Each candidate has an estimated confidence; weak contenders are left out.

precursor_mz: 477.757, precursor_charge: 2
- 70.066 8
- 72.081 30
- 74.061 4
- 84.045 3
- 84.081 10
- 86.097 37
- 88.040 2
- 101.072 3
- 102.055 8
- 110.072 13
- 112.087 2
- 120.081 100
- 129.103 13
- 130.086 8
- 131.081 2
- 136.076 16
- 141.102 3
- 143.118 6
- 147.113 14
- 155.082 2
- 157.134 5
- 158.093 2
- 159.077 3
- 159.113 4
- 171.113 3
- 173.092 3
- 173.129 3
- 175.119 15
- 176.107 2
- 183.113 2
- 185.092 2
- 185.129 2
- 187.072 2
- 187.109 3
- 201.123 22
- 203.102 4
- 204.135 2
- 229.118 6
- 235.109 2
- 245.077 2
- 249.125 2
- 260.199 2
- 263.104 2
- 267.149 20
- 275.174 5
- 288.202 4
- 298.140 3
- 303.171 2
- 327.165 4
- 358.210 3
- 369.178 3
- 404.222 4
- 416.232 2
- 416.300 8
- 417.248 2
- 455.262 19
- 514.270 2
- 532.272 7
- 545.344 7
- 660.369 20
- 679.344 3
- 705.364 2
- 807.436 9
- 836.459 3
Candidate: FFDEIRK [0.98]
Chemical formula: C45H67N11O12 | Calculated monoisotopic mass: 953.4971 Da | Bond coverage: 5 of 6 | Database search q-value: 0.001 | Source protein: protein-disulfide reductase (CELE_R05H5.3, Q21763) | Protein positions: 51-57 | Species: Caenorhabditis elegans | Measured neutral mass: 953.499 Da | Order not fixed by the main ion series: I5-R6
Fragment ions: y1+ at 147.113, y3+ at 416.300, y4+ at 545.344, y5+ at 660.369, y6+ at 807.436, y6++ at 404.222, y1-H2O+ at 129.103, y1-NH3+ at 130.086, a2+ at 267.149, FD-CO internal at 235.109, DE internal at 245.077, FD internal at 263.104, imm(E-H2O) at 84.045, imm(K-NH3) at 84.081, imm(L/I) at 86.097, imm(D) at 88.040, imm(E) at 102.055, imm(R-NH3) at 112.087, imm(F) at 120.081

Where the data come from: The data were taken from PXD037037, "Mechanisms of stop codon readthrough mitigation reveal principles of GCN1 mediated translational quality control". Species in the dataset: Caenorhabditis elegans and Homo sapiens. Digestion: trypsin. Fragmentation was carried out by HCD, with Q Exactive HF as the instrument.